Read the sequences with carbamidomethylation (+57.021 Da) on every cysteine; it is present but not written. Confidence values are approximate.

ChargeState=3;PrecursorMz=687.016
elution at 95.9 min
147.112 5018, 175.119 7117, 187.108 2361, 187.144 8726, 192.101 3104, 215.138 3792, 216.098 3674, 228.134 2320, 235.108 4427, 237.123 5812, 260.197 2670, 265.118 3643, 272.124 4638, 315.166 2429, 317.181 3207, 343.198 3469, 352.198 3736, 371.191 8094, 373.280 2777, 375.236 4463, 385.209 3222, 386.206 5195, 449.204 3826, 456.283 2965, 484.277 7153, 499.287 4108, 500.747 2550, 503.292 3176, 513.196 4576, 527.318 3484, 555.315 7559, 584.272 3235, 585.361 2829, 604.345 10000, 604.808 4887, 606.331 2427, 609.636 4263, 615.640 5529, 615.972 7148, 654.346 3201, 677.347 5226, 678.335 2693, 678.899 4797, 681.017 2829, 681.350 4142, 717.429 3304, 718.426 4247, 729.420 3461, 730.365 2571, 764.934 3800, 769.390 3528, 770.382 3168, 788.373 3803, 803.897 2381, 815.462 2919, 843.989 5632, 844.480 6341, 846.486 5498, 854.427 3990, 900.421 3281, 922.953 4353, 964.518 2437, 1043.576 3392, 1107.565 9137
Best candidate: TIHTFHTEGAGGGHAPDIIK (high)
Modifications: none
Formula: C91H139N27O28
Backbone bonds with an ion: 9 of 19
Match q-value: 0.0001
Stretches of unproven order: T1-I2, H6-A10, G11-A15, P16-D17
Assigned peaks: y1 = 147.112, y3 2+ = 187.144, b2 = 215.138, y2 = 260.197, b3 = 352.198, y3 = 373.280, y5 = 585.361, y18 3+ = 615.640, y18 3+ 13C = 615.972, p-H2O 3+ = 681.017, p-H2O 3+ 13C = 681.350, y15 2+ = 730.365, y16 2+ = 803.897, y17 2+ = 854.427, b18 2+ = 900.421, y18 2+ = 922.953, y10 = 964.518

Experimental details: Recorded for this sample: organism: Synechococcus; treatment: cyanophage infection. Cleaved with trypsin. The measurements used Q Exactive as the mass spectrometer and HCD for fragmentation.